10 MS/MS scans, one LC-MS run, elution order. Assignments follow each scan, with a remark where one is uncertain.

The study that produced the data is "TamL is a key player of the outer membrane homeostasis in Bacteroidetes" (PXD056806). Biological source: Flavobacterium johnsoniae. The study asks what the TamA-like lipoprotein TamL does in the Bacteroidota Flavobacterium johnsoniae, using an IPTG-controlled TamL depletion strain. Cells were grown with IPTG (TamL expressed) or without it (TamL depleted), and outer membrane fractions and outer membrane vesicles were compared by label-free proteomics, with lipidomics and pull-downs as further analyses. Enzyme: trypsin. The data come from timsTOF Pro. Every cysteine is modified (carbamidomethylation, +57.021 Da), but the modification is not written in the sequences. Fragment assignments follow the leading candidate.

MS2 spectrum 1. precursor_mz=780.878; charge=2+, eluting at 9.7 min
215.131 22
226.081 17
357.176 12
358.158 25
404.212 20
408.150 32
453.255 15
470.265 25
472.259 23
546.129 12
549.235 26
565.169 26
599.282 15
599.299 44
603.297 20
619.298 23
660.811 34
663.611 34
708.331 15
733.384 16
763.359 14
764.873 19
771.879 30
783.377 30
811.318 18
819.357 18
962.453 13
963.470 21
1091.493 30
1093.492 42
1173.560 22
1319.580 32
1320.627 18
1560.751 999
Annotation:
- 404.212: y3 +QEK
- 733.384: y6 +NSK
- 962.453: y8 +ND
- 1091.493: y9 +E
- 357.176: b3 +LQD
- 470.265: b4 +I
- 599.299: b5 +E
- 771.879: parent-18^2+
- 1560.751: parent
Hits:
1. LQDIENDNSKQEK (fairly confident, 90%)
Elemental formula: C63H105N19O27 | Calculated mass: 1559.7427 Da | From protein: Lipoprotein-releasing system ATP-binding protein (SAMN05444388_105198, A0A1M5P2C2) | Taxon: Flavobacterium johnsoniae | Stretches of unproven order: L1-D3, N6-D7, N8-K10, Q11-K13

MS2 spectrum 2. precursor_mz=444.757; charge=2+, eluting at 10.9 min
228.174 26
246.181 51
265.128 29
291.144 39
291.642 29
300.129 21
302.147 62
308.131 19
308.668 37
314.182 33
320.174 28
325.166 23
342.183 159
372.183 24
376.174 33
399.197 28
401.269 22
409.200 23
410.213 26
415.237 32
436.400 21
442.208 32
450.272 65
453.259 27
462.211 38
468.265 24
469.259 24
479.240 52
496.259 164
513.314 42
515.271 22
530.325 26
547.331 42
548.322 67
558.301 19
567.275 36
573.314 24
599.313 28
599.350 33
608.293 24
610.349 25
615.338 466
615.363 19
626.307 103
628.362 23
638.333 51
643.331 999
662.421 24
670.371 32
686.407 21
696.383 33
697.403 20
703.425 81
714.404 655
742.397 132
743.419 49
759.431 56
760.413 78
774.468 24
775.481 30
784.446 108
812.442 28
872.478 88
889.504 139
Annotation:
- 246.181: y2 +VK
- 450.272: y4 +GF
- 547.331: y5 +P
- 703.425: y6 +R
- 774.468: y7 +A
- 342.183: b3 +NAR
- 496.259: b5 +PG
- 643.331: b6 +F
- 742.397: b7 +V
- 686.407: y6-17
- 325.166: b3-17
- 479.240: b5-17
- 626.307: b6-17
- 468.265: a5
- 615.338: a6
- 714.404: a7
Hits:
1. NARPGFVK (confident, 99%)
Elemental formula: C40H65N13O10 | Calculated mass: 887.4977 Da | From protein: Translation initiation factor IF-2 (infB, A5FJF9) | Taxon: Flavobacterium johnsoniae | Stretches of unproven order: none

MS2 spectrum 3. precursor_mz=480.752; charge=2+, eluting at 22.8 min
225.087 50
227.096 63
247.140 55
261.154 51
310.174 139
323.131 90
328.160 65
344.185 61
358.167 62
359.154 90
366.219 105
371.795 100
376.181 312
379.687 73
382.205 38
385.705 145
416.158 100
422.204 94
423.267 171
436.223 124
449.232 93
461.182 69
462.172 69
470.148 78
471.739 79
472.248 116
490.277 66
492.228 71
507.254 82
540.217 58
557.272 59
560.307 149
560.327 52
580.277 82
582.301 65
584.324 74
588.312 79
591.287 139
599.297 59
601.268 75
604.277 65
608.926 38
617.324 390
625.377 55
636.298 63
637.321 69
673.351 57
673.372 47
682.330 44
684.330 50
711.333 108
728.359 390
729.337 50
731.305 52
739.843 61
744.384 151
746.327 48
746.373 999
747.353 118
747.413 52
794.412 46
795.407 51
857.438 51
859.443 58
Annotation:
- 261.154: y2 +NK
- 376.181: y3 +D
- 560.307: y5 +AL
- 617.324: y6 +G
- 746.373: y7 +E
- 859.443: y8 +L
- 344.185: b3 +TLE
- 472.248: b5 +GA
- 358.167: y3-18
- 359.154: y3-17
- 728.359: y7-18
- 729.337: y7-17
- 682.330: b7-18
- 471.739: parent-18^2+
Hits:
1. TLEGALDNK (confident, 99%)
Elemental formula: C40H69N11O16 | Calculated mass: 959.4924 Da | Stretches of unproven order: N8-K9

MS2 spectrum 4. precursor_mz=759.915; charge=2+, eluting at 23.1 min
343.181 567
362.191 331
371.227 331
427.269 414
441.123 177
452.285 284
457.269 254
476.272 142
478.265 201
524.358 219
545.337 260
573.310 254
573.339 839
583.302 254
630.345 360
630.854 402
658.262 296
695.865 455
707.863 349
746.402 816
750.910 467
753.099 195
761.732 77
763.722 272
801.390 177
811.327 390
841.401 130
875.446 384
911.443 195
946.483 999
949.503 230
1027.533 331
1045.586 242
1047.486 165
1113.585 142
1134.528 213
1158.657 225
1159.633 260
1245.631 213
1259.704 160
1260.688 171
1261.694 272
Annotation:
- 746.402: y6
- 875.446: y7 +E
- 946.483: y8 +A
- 630.345: y11^2+ +TLV
- 573.339: b5
- 1027.533: y9-18
- 343.181: b3-18
- 750.910: parent-18^2+
- 371.227: int. ELK
Hits:
1. MKTLVAENDELKK (fairly confident, 90%)
Elemental formula: C65H115N17O22S | Calculated mass: 1517.8123 Da | Stretches of unproven order: M1-K2, T3-V5, N8-K13

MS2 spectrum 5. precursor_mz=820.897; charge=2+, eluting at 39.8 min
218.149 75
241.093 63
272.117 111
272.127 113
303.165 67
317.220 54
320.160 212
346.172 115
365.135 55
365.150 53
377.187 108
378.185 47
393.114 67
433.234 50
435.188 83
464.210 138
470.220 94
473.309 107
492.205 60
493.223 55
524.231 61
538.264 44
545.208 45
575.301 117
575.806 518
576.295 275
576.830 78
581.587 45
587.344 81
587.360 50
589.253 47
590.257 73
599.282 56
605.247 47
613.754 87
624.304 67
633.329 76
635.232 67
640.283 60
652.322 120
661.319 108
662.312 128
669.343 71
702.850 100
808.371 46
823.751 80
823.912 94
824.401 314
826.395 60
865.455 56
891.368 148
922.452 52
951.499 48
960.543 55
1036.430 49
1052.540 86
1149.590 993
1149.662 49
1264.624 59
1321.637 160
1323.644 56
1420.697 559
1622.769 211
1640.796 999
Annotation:
- 218.149: y2 +AK
- 317.220: y3 +V
- 473.309: y5 +GV
- 587.344: y6 +N
- 951.499: y9 +SNY
- 1052.540: y10 +T
- 1149.590: y11 +P
- 575.301: y11^2+
- 1264.624: y12 +D
- 1321.637: y13 +G
- 661.319: y13^2+
- 1420.697: y14 +V
- 320.160: b3 +GYV
- 377.187: b4 +G
- 492.205: b5 +D
- 589.253: b6 +P
- 891.368: b9 +TSN
- 624.304: y12-17^2+
- 652.322: y13-18^2+
- 1036.430: b10-18
- 464.210: a5
- 1640.796: parent
- 272.127: int. VGD
- 435.188: int. YVGD
Hits:
1. GYVGDPTSNYNGVVAK (confident, 99%)
Elemental formula: C72H109N19O25 | Calculated mass: 1639.7842 Da | Stretches of unproven order: G1-Y2, S8-N9, G12-V13, A15-K16

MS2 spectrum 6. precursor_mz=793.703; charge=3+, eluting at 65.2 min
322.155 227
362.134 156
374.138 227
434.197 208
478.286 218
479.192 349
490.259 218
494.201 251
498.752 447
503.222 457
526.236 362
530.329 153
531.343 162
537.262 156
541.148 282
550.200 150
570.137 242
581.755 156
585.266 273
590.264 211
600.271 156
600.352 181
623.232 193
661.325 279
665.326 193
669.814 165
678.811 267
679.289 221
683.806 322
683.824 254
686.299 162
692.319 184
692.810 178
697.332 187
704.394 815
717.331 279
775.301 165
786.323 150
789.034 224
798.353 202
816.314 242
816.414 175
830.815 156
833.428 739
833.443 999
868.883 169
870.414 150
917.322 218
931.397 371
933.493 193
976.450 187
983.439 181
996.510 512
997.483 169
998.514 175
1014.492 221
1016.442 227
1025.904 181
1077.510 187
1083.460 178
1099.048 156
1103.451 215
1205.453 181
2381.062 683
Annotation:
- 530.329: y5
- 704.394: y7 +SS
- 833.443: y8 +E
- 996.510: y9 +Y
- 498.752: y9^2+
- 665.326: y11^2+ +FW
- 692.319: b11^2+
- 816.414: y8-17
- 931.397: b8-18
- 590.264: b10-18^2+
- 683.806: b11-17^2+
- 479.192: int. WYE
Hits:
1. INHYSGNYTFWYESSQLAAK (fairly confident, 90%)
Elemental formula: C110H151N27O33 | Calculated mass: 2378.0968 Da | Stretches of unproven order: I1-T9, F10-W11, Q16-K20

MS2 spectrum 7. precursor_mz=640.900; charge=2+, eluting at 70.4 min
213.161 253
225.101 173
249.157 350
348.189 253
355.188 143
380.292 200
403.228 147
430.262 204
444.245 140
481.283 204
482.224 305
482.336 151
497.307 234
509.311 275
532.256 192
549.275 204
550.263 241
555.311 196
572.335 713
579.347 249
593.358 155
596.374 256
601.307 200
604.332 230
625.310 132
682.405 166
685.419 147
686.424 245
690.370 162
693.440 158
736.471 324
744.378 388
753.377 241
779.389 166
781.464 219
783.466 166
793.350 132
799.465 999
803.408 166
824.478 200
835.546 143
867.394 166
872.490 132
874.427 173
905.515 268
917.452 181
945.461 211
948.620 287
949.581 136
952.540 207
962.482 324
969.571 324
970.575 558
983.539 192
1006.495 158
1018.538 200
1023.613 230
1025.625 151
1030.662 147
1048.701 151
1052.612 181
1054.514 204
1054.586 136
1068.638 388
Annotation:
- 444.245: y4
- 572.335: y5 +K
- 685.419: y6 +I
- 799.465: y7 +N
- 969.571: y9 +GL
- 1068.638: y10 +V
- 213.161: b2 +VL
- 482.336: b5 +VGL
- 596.374: b6 +N
- 555.311: y5-17
- 781.464: y7-18
- 952.540: y9-17
- 579.347: b6-17
- 1030.662: b10-17
Hits:
1. VLVGLNIKPINT (confident, 99%)
Elemental formula: C59H105N15O16 | Calculated mass: 1279.7864 Da | From protein: KaiB-like protein (Fjoh_4009, A5FCQ5) | Taxon: Flavobacterium johnsoniae | Stretches of unproven order: V1-L2, G4-L5, P9-T12

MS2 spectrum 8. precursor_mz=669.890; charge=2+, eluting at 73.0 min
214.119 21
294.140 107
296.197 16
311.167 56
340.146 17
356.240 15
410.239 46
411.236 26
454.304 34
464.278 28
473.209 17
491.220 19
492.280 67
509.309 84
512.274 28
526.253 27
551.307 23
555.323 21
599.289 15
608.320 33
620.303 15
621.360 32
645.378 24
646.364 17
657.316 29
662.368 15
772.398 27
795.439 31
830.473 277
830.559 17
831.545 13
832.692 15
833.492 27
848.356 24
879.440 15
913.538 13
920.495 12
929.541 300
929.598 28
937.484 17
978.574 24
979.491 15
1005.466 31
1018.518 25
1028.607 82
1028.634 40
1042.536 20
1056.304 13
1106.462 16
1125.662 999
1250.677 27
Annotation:
- 830.473: y7
- 929.541: y8 +V
- 1028.607: y9 +V
- 1125.662: y10 +P
- 214.119: b2 +VN
- 410.239: b4 +PV
- 509.309: b5 +V
- 492.280: b5-17
- 296.197: int. PVV
Hits:
1. VNPVVSVDQILR (fairly confident, 90%)
Elemental formula: C59H103N17O18 | Calculated mass: 1337.7667 Da | From protein: MoxR-like ATPase (SAMN05444388_10999, A0A1M6P134) | Taxon: Flavobacterium johnsoniae | Stretches of unproven order: V1-N2, S6-R12

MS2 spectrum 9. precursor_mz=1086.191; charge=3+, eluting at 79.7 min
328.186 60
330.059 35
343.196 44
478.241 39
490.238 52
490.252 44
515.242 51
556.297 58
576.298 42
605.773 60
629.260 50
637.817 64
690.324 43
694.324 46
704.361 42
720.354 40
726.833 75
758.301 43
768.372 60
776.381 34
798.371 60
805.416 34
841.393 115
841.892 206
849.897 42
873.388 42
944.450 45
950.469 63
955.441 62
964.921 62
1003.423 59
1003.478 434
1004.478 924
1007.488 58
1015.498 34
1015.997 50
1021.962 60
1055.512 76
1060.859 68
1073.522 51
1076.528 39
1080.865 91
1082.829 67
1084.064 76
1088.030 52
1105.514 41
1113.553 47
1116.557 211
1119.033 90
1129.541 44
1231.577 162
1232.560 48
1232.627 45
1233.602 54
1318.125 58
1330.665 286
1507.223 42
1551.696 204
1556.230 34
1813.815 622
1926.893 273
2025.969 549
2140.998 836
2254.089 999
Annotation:
- 490.252: y4
- 720.354: y6 +MV
- 1003.478: y9 +PAD
- 1116.557: y10 +I
- 1231.577: y11 +D
- 1330.665: y12 +V
- 690.324: b12^2+
- 1551.696: b14 +AT
- 849.897: b15^2+ +F
- 1813.815: b16 +D
- 1926.893: b17 +I
- 2025.969: b18 +V
- 2140.998: b19 +D
- 2254.089: b20 +I
- 1073.522: y20-18^2+
- 841.393: b15-17^2+
- 955.441: b17-17^2+
- 1004.478: b18-18^2+
- 1119.033: b20-17^2+
- 328.186: int. DIV
- 629.260: int. PADMVD
- 841.892: b15-17^2+ iso1
Hits:
1. NQAIVWHDETQGATFDIVDIPADMVDEVK (fairly confident, 90%)
Elemental formula: C143H218N36O49S | Calculated mass: 3255.5394 Da | From protein: Elongation factor G (fusA, A0A1M5L9A9) | Taxon: Flavobacterium johnsoniae | Stretches of unproven order: N1-G12, A13-T14, P21-D23, M24-V25, D26-K29

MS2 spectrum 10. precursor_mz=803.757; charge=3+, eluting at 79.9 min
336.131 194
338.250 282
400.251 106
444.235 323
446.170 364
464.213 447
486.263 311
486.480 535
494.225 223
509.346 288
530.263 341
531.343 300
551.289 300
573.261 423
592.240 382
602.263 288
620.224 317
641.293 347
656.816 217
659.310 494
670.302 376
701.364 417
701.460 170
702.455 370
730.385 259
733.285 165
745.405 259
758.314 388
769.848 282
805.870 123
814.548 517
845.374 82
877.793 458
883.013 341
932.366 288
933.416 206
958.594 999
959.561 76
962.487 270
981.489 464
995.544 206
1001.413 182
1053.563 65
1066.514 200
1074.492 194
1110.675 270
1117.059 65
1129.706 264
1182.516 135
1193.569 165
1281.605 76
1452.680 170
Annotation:
- 531.343: y5
- 701.460: y7 +GL
- 814.548: y8 +L
- 958.594: y10 +SG
- 845.374: b7
- 1182.516: b10 +SSY
- 641.293: b11^2+ +V
- 769.848: b14^2+ +GIS
- 1110.675: y12-18
- 1001.413: b9-18
- 981.489: b19-18^2+
- 1066.514: b21-18^2+
Hits:
1. DKPM[Oxidation]DELSSYVGISGLGLTLGLK (tentative, 45%)
2. DKPM[Oxidation]DELSSYVGISGLGLTLGIK (tentative, 45%)
The sequence fits with Ile and with Leu.